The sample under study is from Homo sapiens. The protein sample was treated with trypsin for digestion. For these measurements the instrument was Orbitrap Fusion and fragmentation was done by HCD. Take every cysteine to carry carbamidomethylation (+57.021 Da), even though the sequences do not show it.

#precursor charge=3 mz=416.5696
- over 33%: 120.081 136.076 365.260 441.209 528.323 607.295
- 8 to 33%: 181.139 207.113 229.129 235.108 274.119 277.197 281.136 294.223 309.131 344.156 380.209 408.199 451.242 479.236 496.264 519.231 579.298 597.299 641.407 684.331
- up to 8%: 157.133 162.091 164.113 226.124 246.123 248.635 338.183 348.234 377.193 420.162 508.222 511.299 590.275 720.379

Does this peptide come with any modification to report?
Yes, a heavy SILAC label on R12.

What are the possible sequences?
GGGHVAQIYAIR[+6.0201]
P(correct): 99%

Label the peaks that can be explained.
y_1 = 181.139, y_2 = 294.223, y_3 = 365.260, y_4 = 528.323, y_5 = 641.407, b_4 = 309.131, b_5 = 408.199, b_6 = 479.236, b_7 = 607.295, b_8 = 720.379, y_1-NH3 = 164.113, y_2-NH3 = 277.197, y_3-NH3 = 348.234, y_4-NH3 = 511.299, a_4 = 281.136, a_6 = 451.242, a_7 = 579.298, int(YA-CO) = 207.113, int(YA) = 235.108, imm(Y) = 136.076